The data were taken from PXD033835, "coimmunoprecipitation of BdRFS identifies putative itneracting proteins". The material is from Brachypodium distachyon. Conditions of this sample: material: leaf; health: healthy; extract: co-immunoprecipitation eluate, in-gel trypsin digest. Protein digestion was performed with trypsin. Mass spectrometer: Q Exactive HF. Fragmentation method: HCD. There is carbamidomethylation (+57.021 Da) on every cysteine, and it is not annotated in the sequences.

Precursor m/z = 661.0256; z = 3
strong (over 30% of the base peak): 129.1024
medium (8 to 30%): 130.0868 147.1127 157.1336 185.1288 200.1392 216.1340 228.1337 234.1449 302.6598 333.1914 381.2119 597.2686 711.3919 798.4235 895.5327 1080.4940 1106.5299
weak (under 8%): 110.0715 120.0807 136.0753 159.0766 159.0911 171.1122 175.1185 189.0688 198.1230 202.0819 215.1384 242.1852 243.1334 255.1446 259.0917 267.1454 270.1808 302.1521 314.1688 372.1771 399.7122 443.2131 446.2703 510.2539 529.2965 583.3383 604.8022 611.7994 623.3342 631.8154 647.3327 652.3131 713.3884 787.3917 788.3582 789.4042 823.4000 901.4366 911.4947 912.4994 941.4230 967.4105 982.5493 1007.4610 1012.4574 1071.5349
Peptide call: ALEELSASDGLPLRPGVEK - 0.90
PTMs: none; Elemental formula: C86H145N23O30; Error: +1.1 ppm; Explained intensity: 34%; Backbone bonds with an ion: 7 of 18; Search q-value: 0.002; Neutral mass: 1980.055 Da; Stretches of unproven order: A1-L2, S6-L11, P12-R14, P15-E18
Identified fragments: y1 = 147.1127; y5 = 529.2965; y8 = 895.5327; y14^2 = 713.3884; b2 = 185.1288; b3 = 314.1688; b4 = 443.2131; y1-18 = 129.1024; y1-17 = 130.0868; a2 = 157.1336